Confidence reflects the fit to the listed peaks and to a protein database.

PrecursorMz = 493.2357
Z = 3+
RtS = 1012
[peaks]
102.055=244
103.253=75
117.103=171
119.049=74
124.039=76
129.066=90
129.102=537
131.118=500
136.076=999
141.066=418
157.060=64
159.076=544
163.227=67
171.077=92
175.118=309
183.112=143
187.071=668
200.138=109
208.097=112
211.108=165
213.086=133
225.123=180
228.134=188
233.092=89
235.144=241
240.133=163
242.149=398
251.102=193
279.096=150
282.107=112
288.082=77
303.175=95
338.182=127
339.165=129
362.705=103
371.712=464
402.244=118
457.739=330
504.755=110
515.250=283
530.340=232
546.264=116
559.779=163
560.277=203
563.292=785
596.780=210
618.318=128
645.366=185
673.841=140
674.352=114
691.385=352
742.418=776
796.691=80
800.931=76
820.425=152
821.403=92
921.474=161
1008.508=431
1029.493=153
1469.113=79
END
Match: GEVYDGDPDKVQR (confident, 99%)
Modifications: none
Elemental formula: C62H96N18O24
Theoretical neutral mass: 1476.6845 Da
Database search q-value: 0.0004
Protein: Mitochondrial import inner membrane translocase subunit TIM44 (Timm44, O35857)
Residues: 406-418
Organism: Mus musculus
Observed mass: 1476.685 Da
Stretches of unproven order: G1-E2, G6-D7
Matched peaks: 136.076 (immonium Y), 742.418 (y6), 187.071 (b2), 159.076 (a2), 371.712 (y6^2+), 457.739 (y8^2+), 175.118 (y1), 515.250 (y9^2+), 102.055 (immonium E), 530.340 (y4), 596.780 (y10^2+), 645.366 (y5), 1029.493 (y9), 402.244 (y3), 362.705 (y6-18^2+), 303.175 (y2), 288.082 (int. DGD)

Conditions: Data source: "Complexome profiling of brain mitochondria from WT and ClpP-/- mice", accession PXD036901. Sample origin: Mus musculus. Experimental condition: run type: fraction series; material: brain mitochondria; genotype: Clpp knockout; extract: digitonin-solubilised mitochondrial complexes. The proteins had been digested by trypsin. MS/MS on Q Exactive, fragmentation by HCD.